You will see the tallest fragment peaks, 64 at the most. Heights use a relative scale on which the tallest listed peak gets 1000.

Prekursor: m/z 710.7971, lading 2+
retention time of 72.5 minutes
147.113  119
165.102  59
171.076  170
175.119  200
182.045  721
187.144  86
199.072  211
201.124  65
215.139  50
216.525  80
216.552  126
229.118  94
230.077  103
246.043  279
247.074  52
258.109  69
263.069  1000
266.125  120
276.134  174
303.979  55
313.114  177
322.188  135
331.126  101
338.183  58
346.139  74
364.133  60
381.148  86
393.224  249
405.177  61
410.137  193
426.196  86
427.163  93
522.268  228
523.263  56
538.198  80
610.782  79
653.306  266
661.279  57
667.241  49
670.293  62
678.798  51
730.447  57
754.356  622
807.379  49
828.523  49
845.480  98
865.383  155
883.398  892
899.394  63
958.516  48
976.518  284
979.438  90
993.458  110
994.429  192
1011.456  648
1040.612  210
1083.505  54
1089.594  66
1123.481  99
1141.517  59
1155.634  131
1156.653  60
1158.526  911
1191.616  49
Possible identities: {"DM(+15.99)FQETMEAFR": 0.99}
Modifications: oxidation on M2
Molecular formula: C60H89N15O21S2
Monoisotopic mass: 1419.5799 Da
Matched intensity: 58%
Protein's organism: Bos taurus
Identified fragments:
  175.119 y1
  199.072 b2-CH4SO
  258.109 int(QE)
  263.069 b2
  276.134 int(FQ)
  322.188 y2
  346.139 b3-CH4SO
  393.224 y3
  405.177 int(FQE)
  410.137 b3
  522.268 y4
  538.198 b4
  653.306 y5
  667.241 b5
  678.798 p-CH4SO++
  754.356 y6
  865.383 y7-H2O
  883.398 y7
  994.429 y8-NH3
  1011.456 y8
  1158.526 y9

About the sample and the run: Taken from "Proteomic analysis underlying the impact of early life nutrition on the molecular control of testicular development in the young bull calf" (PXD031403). Derived from Bos taurus. Sample details: material: testes parenchyma. Digest: trypsin. Recorded with HCD fragmentation (instrument: Q Exactive).